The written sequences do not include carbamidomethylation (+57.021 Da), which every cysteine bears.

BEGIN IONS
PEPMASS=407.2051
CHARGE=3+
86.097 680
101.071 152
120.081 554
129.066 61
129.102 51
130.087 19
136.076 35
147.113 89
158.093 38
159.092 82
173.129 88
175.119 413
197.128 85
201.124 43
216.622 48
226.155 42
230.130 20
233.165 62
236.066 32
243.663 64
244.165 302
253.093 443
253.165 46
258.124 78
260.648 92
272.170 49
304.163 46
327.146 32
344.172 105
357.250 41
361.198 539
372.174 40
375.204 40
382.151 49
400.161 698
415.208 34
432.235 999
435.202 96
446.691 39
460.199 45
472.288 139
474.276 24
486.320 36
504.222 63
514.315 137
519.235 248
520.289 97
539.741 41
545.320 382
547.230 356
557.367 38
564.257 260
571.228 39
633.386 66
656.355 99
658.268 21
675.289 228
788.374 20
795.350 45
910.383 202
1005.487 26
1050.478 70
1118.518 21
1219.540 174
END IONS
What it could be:
- DHFFQLAWR 99%
Mods: none | Precursor error: +0.0 ppm | Explained intensity: 68%
Ion assignments: 86.10 -> L/I immonium, 101.07 -> Q immonium, 120.08 -> F immonium, 158.09 -> y1-NH3, 159.09 -> W immonium, 175.12 -> y1, 216.62 -> y3^2+, 230.13 -> int AW-CO, 253.09 -> b2, 258.12 -> int AW, 344.17 -> y2-NH3, 361.20 -> y2, 382.15 -> b3-H2O, 400.16 -> b3, 415.21 -> y3-NH3, 432.24 -> y3, 519.24 -> a4, 545.32 -> y4, 547.23 -> b4, 656.36 -> y5-NH3, 658.27 -> b5-NH3, 675.29 -> b5, 788.37 -> b6

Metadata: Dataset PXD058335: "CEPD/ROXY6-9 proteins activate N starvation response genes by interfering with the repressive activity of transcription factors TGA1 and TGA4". The analysed material came from Arabidopsis thaliana. Experimental condition: strain: Col-0; material: root; treatment: biotin 150 µM, 1 h; extract: streptavidin pull-down of biotinylated proteins. Cleaved with trypsin. The instrument used was Q Exactive HF. The peak lists were processed by MaxQuant, which moves fragments of known charge to their 1+ m/z.